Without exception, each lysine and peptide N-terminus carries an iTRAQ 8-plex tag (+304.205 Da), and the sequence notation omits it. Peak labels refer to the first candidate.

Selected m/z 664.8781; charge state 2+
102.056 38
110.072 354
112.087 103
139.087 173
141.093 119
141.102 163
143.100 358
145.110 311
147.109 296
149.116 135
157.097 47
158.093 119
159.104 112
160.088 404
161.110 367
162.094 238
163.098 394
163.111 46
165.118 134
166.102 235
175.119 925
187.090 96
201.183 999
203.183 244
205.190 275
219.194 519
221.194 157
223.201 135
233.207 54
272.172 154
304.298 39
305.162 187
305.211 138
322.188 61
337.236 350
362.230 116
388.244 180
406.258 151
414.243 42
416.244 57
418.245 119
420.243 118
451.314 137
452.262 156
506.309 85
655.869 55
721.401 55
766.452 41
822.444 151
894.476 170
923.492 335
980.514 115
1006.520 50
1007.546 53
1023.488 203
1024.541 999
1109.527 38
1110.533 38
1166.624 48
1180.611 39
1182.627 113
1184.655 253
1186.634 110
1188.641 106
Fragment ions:
- y1, 175.119
- y2, 322.188
- y4, 506.309
- y6, 721.401
- y7, 822.444
- y8, 923.492
- b1, 406.258
- b6, 894.476
- y1-NH3, 158.093
- y2-NH3, 305.162
- y3-NH3, 418.245
- p-H2O++, 655.869
- Imm-R-NH3, 112.087
- cleaved tag, 305.211
Call: TTTSQAIFR, probability 0.99
Calculated monoisotopic mass: 1327.7403 Da; Precursor error: +1.0 ppm; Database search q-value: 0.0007; Residues whose order the peaks leave open: S4-Q5

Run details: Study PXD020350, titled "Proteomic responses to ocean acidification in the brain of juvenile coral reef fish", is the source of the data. Sampled organism(s): Acanthochromis polyacanthus. Recorded for this sample: material: whole brain; time: juvenile, 5 weeks old; extract: protein, tryptic peptides, SCX fractionated; mixed channels: control and elevated CO2 (short-term, long-term, inter-generational) for sensitive and tolerant parental phenotypes. Digestion enzyme: trypsin. What were the spectra measured on? Q Exactive HF.